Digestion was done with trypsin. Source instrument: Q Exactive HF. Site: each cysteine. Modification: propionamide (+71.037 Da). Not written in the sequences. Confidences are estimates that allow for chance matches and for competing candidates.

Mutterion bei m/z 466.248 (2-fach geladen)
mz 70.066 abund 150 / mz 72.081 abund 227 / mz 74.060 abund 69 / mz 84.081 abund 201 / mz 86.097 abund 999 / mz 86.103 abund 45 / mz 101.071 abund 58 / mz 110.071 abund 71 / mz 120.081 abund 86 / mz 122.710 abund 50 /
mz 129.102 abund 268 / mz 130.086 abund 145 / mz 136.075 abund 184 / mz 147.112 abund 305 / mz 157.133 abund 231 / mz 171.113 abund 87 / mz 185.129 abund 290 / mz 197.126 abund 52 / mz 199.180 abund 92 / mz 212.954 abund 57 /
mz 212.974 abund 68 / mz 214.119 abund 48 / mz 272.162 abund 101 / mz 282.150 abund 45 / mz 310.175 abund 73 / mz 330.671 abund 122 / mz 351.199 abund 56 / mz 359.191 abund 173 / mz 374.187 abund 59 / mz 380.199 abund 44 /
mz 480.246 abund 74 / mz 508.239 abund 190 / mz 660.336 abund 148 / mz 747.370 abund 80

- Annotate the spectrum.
  147.112 [y1], 359.191 [y3], 282.150 [y5(2+)], 660.336 [y6], 330.671 [y6(2+)], 747.370 [y7], 374.187 [y7(2+)], 185.129 [b2], 272.162 [b3], 129.102 [y1-H2O], 130.086 [y1-NH3], 351.199 [b4-H2O], 157.133 [a2], 70.066 [imm P], 84.081 [imm K-NH3], 86.097 [imm L/I], 120.081 [imm F]

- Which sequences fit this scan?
  1) LASPGFPDK | 0.99